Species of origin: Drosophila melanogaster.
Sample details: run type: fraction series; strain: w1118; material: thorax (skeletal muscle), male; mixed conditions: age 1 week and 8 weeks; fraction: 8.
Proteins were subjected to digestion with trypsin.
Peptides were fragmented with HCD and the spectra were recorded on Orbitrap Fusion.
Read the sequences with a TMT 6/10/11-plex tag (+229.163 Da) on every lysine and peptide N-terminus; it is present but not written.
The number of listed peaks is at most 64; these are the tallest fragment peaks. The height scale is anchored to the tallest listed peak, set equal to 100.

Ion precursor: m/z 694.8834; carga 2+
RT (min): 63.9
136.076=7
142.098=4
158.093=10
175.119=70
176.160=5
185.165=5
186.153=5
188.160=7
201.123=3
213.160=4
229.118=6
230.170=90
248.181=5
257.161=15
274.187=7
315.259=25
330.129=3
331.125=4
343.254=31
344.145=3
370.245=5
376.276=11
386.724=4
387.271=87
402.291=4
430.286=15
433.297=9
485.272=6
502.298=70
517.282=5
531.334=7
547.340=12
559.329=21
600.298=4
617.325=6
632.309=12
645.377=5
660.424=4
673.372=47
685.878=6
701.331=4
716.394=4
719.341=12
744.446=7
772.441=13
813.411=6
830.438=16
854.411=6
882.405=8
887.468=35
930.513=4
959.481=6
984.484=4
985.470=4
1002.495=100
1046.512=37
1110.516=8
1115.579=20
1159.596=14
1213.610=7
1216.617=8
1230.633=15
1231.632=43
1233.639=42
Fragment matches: y1 +R at 175.119, y2 +V at 274.187, y3 +L at 387.271, y4 +D at 502.298, y5 +D at 617.325, y6 +V at 716.394, y7 +N at 830.438, y8 +E at 959.481, y9 +S at 1046.512, b1 +L at 343.254, b2 +S at 430.286, b3 +E at 559.329, b4 +N at 673.372, b5 +V at 772.441, b6 +D at 887.468, b7 +D at 1002.495, b8 +L at 1115.579, y1-NH3 at 158.093, y2-NH3 at 257.161, y3-NH3 at 370.245, y4-NH3 at 485.272, y5-NH3 at 600.298, y7-NH3 at 813.411, b7-H2O at 984.484, b7-NH3 at 985.470, a1 at 315.259, a2 at 402.291, a3 at 531.334, a4 at 645.377, a5 at 744.446, precursor-H2O 2+ at 685.878, internal-LV-CO at 185.165, internal-DL-CO at 201.123, internal-LV at 213.160, internal-DL at 229.118, internal-VDD at 330.129, internal-SEN at 331.125, internal-DDL at 344.145, tag ion at 230.170
Interpretation: LSENVDDLVR (near certain)
Molecular formula: C56[13C]4H102N15[15N]O21
Backbone bonds with an ion: 9 of 9
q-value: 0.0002
Protein match: Muscle-specific protein 300 kDa (Msp300, M9MRD1)
Neutral mass: 1387.752 Da